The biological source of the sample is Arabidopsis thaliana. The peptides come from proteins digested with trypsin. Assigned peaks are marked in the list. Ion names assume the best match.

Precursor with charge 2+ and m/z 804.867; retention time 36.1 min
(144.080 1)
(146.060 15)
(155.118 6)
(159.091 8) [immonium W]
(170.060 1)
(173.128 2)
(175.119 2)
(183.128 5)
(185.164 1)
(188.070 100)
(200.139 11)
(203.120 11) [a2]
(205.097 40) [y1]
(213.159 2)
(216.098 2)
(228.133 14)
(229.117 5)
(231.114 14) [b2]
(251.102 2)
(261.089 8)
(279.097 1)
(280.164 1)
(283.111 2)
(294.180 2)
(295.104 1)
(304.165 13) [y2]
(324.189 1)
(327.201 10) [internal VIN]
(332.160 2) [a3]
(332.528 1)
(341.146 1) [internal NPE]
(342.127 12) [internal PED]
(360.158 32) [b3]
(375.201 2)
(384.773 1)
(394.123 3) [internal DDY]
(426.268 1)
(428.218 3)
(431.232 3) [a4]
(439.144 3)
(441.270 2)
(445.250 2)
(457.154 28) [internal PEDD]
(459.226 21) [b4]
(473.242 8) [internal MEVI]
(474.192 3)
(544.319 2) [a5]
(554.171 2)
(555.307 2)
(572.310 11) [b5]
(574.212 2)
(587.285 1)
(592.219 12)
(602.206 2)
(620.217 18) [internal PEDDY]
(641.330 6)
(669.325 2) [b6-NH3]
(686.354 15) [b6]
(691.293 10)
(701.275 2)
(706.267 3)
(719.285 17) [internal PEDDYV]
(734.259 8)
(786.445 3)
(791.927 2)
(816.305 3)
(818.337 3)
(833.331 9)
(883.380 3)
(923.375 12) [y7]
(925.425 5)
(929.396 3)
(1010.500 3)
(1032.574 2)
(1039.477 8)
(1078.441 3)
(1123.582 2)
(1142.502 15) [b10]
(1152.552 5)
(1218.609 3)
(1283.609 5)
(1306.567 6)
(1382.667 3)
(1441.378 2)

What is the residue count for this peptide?
13 amino acid residues.

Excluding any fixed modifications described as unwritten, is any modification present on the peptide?
No, none to report.

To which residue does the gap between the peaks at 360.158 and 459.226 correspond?
The two peaks differ by 99.068; this matches valine (V), residue mass 99.068.

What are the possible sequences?
VMEVINPEDDYVW
Conf.: confident

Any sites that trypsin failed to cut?
No site was missed.

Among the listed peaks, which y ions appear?
y1, y2 and y7.

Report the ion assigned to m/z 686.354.
Ion: b6. m/z: 686.354. Corresponds to the first 6 residues (VMEVIN), charge 1+.

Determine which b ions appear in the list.
b2, b3, b4, b5, b6 and b10.